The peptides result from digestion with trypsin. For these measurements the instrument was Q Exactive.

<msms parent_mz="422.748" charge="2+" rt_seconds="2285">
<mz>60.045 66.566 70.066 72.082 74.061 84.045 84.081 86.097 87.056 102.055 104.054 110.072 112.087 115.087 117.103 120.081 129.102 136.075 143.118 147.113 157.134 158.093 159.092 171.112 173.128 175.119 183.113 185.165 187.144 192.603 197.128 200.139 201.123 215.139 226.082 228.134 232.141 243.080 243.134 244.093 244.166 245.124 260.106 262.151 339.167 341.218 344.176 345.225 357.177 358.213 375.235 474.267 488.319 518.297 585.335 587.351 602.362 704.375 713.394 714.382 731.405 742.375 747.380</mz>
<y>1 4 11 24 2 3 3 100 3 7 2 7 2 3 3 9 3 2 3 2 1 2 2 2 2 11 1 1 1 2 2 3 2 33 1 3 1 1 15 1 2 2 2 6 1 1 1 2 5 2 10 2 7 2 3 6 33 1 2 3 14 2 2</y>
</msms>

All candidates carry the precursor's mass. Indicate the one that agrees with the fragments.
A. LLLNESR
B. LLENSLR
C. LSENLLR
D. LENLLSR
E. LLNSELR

D; LENLLSR. b and y ions that find a matching peak: 3 for A, 3 for B, 3 for C, 8 for D and 3 for E.

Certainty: 99%
Annotated peaks:
- 175.119: y1
- 262.151: y2
- 375.235: y3
- 488.319: y4
- 602.362: y5
- 731.405: y6
- 243.134: b2
- 357.177: b3
- 158.093: y1-NH3
- 245.124: y2-NH3
- 585.335: y5-NH3
- 713.394: y6-H2O
- 714.382: y6-NH3
- 339.167: b3-H2O
- 215.139: a2
- 173.128: int. LS-CO
- 183.113: int. LS-H2O
- 200.139: int. NL-CO
- 201.123: int. LS
- 226.082: int. EN-H2O
- 228.134: int. NL
- 244.093: int. EN
- 341.218: int. NLL
- 60.045: immonium S
- 84.045: immonium E-H2O
- 86.097: immonium L/I
- 87.056: immonium N
- 102.055: immonium E
- 112.087: immonium R-NH3